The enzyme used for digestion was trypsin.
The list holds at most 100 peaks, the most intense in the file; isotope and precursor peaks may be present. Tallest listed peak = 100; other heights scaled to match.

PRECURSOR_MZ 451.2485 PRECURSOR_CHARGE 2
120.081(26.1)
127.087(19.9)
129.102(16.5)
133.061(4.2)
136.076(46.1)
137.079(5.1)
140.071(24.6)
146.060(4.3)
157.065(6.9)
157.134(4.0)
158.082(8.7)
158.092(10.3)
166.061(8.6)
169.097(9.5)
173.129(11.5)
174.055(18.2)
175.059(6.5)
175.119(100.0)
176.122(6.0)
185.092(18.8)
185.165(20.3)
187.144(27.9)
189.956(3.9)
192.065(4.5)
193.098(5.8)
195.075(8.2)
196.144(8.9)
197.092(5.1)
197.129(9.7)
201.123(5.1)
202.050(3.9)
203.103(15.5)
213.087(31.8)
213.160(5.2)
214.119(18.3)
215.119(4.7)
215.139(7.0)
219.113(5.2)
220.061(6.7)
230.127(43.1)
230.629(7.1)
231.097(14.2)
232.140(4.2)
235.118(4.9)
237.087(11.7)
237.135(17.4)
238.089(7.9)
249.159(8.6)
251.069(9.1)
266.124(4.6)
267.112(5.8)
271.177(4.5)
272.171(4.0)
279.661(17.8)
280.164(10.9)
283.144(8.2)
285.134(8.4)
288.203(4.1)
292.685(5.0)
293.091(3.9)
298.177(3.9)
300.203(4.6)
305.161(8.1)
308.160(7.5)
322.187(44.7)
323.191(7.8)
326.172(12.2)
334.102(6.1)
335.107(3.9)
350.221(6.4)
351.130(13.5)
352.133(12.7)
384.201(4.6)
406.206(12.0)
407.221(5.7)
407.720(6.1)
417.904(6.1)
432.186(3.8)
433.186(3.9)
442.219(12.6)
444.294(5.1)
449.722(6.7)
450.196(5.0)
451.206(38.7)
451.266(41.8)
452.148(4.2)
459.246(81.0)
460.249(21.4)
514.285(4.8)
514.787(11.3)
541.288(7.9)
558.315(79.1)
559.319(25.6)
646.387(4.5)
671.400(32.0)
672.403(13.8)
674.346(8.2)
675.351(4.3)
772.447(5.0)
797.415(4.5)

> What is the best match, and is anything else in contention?
ETIVHFR, high

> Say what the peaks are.
120.081 = Imm-F, 158.092 = y1-17, 175.119 = y1, 176.122 = y1 M+1, 185.165 = int IV-28, 187.144 = int TI-28, 197.129 = int TI-18, 203.103 = a2, 213.087 = b2-18, 213.160 = int IV, 215.139 = int TI, 231.097 = b2, 237.135 = int VH, 279.661 = y4^2, 280.164 = y4^2 M+1, 285.134 = int HF, 305.161 = y2-17, 322.187 = y2, 323.191 = y2 M+1, 326.172 = b3-18, 350.221 = int IVH, 384.201 = int VHF, 442.219 = y3-17, 451.266 = int TIVH, 459.246 = y3, 460.249 = y3 M+1, 541.288 = y4-17, 558.315 = y4, 559.319 = y4 M+1, 671.400 = y5, 672.403 = y5 M+1, 772.447 = y6

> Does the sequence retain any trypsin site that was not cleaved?
No site was missed.

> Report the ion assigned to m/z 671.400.
The ion y5 accounts for m/z 671.400: the last 5 residues (IVHFR), charge 1+.

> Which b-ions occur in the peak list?
b2.

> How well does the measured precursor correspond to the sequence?
Against the calculated m/z of 451.2482, the error is +0.8 ppm.